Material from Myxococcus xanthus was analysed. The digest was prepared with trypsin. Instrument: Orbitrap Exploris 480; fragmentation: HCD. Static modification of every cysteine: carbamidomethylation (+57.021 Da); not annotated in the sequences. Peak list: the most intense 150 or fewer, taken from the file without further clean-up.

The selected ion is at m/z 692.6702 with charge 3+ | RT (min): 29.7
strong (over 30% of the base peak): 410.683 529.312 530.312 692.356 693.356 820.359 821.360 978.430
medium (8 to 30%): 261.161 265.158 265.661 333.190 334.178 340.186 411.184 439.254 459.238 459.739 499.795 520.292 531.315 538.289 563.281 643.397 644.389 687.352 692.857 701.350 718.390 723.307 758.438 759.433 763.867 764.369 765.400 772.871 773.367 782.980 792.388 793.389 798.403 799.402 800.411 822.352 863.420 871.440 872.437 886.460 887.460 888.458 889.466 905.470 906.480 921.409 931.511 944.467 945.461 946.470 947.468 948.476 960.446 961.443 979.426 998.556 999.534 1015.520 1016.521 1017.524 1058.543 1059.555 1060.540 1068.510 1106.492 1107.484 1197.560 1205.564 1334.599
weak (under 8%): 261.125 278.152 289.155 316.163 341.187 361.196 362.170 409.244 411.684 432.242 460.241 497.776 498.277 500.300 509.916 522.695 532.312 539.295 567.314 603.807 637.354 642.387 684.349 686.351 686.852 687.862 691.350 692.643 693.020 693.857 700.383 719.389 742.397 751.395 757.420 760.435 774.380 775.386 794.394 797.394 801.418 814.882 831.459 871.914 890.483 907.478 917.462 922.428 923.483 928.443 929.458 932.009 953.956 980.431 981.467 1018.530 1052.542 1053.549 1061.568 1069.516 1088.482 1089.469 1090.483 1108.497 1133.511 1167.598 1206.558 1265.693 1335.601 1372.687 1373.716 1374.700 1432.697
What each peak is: y2+ +WR (361.196) | y3+ +A (432.242) | y4+ +M (563.281) | y5+ +C (723.307) | y6+ +P (820.359) | y6++ (410.683) | y7+ +T (921.409) | y8+ +G (978.430) | y9+ +Q (1106.492) | y10+ +V (1205.564) | y11+ +E (1334.599) | y13++ +PI (772.871) | y15++ +PT (871.914) | b3+ +GIY (334.178) | b8+ (871.440) | y9-H2O+ (1088.482) | y9-NH3+ (1089.469) | y13-H2O++ (763.867) | y14-NH3++ (814.882) | y15-NH3++ (863.420) | y16-H2O++ (944.467) | b3-H2O+ (316.163) | internal PIE (340.186) | internal YPT (362.170) | internal PTPI (409.244) | internal PIEV (439.254) | internal PTPIE (538.289) | internal PIEVQ (567.314) | internal PTPIEV (637.354) | internal PIE iso1 (341.187) | y6++ iso1 (411.184) | y6++ iso2 (411.684) | internal PTPIE iso1 (539.295) | y13-H2O++ iso1 (764.369) | y13++ iso1 (773.367) | y6+ iso1 (821.360) | b8+ iso1 (872.437) | y8+ iso1 (979.426) | y8+ iso2 (980.431) | y10+ iso1 (1206.558) | y11+ iso1 (1335.601)
Candidate sequences:
  GIYPTPIEVQGTPCMAWR: 99%
Molecular formula: C93H142N24O26S2
Error: -3.9 ppm
Another precursor seems to contribute: LREYETIFLVKPDLTDDNVDKLK/4 at m/z 691.87, with b6+ (792.388) | y7+ (831.459) | b7+ (905.470) | b8+ (1052.542)